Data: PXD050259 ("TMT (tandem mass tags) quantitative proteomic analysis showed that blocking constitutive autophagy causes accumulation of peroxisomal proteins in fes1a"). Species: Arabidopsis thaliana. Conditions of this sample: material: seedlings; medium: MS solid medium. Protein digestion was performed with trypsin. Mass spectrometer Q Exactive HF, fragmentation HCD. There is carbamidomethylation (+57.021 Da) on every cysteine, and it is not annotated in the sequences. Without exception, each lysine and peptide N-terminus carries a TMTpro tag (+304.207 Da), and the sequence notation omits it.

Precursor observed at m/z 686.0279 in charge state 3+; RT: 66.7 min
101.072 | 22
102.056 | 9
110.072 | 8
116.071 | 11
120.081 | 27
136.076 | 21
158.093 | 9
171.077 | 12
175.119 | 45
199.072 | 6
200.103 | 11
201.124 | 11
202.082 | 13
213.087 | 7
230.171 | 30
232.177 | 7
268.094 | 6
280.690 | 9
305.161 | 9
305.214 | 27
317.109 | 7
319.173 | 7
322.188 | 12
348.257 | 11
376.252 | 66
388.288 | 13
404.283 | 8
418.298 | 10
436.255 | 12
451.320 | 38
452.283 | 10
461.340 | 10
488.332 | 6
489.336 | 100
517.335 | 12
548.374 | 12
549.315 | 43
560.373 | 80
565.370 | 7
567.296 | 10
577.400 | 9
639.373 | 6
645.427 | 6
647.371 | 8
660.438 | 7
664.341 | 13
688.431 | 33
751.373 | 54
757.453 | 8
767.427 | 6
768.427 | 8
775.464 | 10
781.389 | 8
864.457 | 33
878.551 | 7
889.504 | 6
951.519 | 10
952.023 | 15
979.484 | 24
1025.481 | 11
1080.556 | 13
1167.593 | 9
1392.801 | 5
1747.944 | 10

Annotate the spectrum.
ion	m/z
y1 +R	175.119
y2 +F	322.188
y4 +NL	549.315
y5 +D	664.341
y6 +S	751.373
y7 +I	864.457
y8 +D	979.484
b1 +A	376.252
b2 +I	489.336
b3 +A	560.373
b4 +Q	688.431
b5 +S	775.464
b6 +N	889.504
y1-17	158.093
y2-17	305.161
b5-18	757.453
a1	348.257
a2	461.340
a4	660.438
int(AQ)	200.103
int(IS)	201.124
int(SN)	202.082
int(SDN)	317.109
imm. Q	101.072
imm. F	120.081
whole tag	305.214

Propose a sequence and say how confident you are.
AIAQSNSTDISDNLFR
Confidence: near certain, 99%